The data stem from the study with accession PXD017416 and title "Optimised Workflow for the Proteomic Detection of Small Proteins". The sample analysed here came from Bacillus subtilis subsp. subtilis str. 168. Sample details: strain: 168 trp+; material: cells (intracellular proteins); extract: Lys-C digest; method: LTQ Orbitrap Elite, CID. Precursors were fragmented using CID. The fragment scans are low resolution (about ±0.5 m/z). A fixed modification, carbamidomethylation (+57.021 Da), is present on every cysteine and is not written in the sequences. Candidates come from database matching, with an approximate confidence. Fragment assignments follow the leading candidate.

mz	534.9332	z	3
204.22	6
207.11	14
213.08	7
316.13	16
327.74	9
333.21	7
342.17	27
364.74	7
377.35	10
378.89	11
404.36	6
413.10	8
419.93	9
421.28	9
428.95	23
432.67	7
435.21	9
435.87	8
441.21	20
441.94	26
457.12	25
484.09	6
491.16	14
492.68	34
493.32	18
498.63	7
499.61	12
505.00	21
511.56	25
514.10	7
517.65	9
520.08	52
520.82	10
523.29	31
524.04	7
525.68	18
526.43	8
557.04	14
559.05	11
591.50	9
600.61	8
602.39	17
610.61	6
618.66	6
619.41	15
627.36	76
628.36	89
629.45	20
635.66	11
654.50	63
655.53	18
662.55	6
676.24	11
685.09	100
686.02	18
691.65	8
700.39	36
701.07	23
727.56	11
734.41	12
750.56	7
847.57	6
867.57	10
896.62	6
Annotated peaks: no ion series assigned
Ranking: no peptide assigned